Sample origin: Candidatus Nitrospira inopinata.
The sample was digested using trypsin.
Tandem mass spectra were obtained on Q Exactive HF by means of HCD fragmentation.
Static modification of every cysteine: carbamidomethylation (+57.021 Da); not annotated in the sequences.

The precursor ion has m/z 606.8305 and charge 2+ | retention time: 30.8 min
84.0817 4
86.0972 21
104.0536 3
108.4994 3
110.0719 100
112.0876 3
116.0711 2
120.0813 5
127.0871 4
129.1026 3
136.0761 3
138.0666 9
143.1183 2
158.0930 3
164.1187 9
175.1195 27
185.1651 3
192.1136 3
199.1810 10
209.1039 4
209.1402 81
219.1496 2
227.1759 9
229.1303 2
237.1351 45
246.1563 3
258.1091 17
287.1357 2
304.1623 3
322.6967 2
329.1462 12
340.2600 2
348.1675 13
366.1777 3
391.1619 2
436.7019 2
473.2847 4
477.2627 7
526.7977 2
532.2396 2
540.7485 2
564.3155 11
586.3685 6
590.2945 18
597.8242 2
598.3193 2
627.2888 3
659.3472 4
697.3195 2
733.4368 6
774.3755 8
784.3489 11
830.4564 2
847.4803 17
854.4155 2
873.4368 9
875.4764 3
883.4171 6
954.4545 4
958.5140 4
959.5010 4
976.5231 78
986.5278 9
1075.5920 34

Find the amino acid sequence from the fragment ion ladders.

Precursor neutral mass is 1211.646 Da (m/z 606.8305, charge state 2+).

y ladder, starting at 19.018 for water plus a proton, read from the C-terminus:
y1 175.1195: +156.1017 = R
y2 246.1563: +71.0368 = A
y4 473.2847: +227.1284 = a mass that would fit A + R, or L/I + N, or Q + V
y5 586.3685: +113.0838 = L/I
y6 733.4368: +147.0683 = F
y7 847.4803: +114.0435 = N
y8 976.5231: +129.0428 = E
y9 1075.5920: +99.0689 = V
Intact peptide (MH+) less the final y ion: 137.06 = H

Here is the b series, read from the N-terminus and starting from a proton (1.007):
b2 237.1351: +236.1278 = a mass that would fit H + V
b3 366.1777: +129.0426 = E
b5 627.2888: +261.1111 = a mass that would fit F + N
b7 854.4155: +227.1267 = a mass that would fit A + R, or L/I + N, or Q + V
MH+ minus water minus the last b ion: 340.23 = residues left unassigned

Across the two ladders, b 854.4155 to the complement of y 473.2847: 114.04 = N
Across the two ladders, b 854.4155 to the complement of y 246.1563: 113.09 = L/I

The match is the peptide HVENFLNLAR. Its calculated mass is 1211.641 Da. The mass differences alone cannot distinguish L from I.

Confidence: 99%
Fragment matches: 175.1195: y1 | 246.1563: y2 | 473.2847: y4 | 586.3685: y5 | 733.4368: y6 | 847.4803: y7 | 976.5231: y8 | 1075.5920: y9 | 237.1351: b2 | 366.1777: b3 | 627.2888: b5 | 854.4155: b7 | 158.0930: y1-NH3 | 229.1303: y2-NH3 | 830.4564: y7-NH3 | 958.5140: y8-H2O | 959.5010: y8-NH3 | 348.1675: b3-H2O | 209.1402: a2 | 597.8242: parent-H2O++ | 598.3193: parent-NH3++ | 391.1619: int. ENF | 86.0972: imm L/I | 110.0719: imm H | 112.0876: imm R-NH3 | 120.0813: imm F